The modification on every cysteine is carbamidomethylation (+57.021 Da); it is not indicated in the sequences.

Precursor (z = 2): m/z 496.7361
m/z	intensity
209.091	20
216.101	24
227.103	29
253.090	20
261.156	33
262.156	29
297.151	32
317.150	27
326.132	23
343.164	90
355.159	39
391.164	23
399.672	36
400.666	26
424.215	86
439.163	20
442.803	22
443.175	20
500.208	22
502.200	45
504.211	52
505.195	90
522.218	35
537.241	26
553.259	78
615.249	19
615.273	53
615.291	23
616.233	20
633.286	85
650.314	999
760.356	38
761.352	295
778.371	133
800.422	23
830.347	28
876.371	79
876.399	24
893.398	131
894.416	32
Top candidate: VDQPEYNK
Assignment confidence: 99%
Calculated monoisotopic mass: 991.4611 Da
Matched intensity: 76%
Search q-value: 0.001
Species: Flavobacterium johnsoniae
Neutral mass: 991.458 Da
Order taken from the database: N7-K8
Fragment matches: y_2 = 261.16, y_3 = 424.22, y_4 = 553.26, y_5 = 650.31, y_6 = 778.37, y_7 = 893.40, b_3 = 343.16, y_5-17 = 633.29, y_5-17^2 = 317.15, y_6-18 = 760.36, y_6-17 = 761.35, y_7-17 = 876.37, b_3-17 = 326.13, int(PE-18) = 209.09, int(PE) = 227.10, int(QPE) = 355.16, int(PEYN) = 504.21

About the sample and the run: Sample origin: Flavobacterium johnsoniae. Sample details: medium: CYE medium. Enzyme: trypsin. These spectra were measured on timsTOF Pro.